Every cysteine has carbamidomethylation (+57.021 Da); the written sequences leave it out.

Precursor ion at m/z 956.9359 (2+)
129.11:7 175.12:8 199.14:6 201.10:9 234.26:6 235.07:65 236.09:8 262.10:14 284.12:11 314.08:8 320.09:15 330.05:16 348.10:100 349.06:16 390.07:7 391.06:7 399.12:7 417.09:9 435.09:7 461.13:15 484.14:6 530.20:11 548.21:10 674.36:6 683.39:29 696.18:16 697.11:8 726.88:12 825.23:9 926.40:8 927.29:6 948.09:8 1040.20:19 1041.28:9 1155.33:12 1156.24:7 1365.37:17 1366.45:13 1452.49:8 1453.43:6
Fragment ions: 348.10 is b3; 235.07 is b2; 683.39 is y12 2+; 1040.20 is y9; 1365.37 is y12; 330.05 is b3-H2O; 696.18 is y6; 461.13 is b4; 320.09 is a3; 262.10 is y2; 1366.45 is y12 13C; 1155.33 is y10; 726.88 is y13 2+; 530.20 is b5-H2O; 548.21 is b5; 825.23 is y7; 1041.28 is y9 13C; 926.40 is y8; 175.12 is y1; 948.09 is parent-H2O 2+; 1452.49 is y13; 697.11 is y6 13C; 1156.24 is y10 13C; 391.06 is y3; 674.36 is y12-H2O 2+; 927.29 is y8 13C; 1453.43 is y13 13C
Top candidate: M[+15.9949]SLLSPLDNTESSMESR (almost certain, 99%)
Chemical formula: C76H129N21O32S2
Precursor mass error: +1.0 ppm
Share of listed intensity explained: 81%
Bonds covered: 12 of 16
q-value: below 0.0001
Protein's organism: Drosophila melanogaster
Measured neutral mass: 1911.857 Da
Order not shown by the fragments: M1-S2, P6-L7, S12-M14

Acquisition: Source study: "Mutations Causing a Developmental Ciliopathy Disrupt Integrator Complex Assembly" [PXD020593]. Species in the dataset: Drosophila melanogaster and Homo sapiens. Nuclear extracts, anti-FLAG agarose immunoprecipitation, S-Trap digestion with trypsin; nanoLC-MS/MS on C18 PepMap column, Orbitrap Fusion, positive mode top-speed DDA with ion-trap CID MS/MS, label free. Recorded for this sample: strain: S2. Digest: trypsin. Spectra from Orbitrap Fusion. The fragment scans are low resolution (about ±0.5 m/z).